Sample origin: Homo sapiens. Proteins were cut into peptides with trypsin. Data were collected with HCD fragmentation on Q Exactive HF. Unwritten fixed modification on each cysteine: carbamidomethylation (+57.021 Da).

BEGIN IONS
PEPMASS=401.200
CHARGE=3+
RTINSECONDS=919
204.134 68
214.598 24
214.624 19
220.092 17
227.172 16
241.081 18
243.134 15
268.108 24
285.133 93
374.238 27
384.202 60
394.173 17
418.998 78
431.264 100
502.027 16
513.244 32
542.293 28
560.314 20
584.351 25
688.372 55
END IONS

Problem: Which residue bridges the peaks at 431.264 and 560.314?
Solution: The residue matching the gap of 129.050 is glutamate (E), residue mass 129.043.

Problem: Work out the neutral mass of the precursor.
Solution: The calculation (m/z − 1.00728) × 3 returns 1200.578 Da.

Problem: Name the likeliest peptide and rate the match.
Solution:
1. FHVEEEGK(ac)GK, secure

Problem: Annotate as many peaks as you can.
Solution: 431.264 (y(4)), 285.133 (b(2)), 204.134 (y(2)), 384.202 (b(3)), 513.244 (b(4)), 542.293 (y(5)-H2O), 374.238 (y(3)), 560.314 (y(5))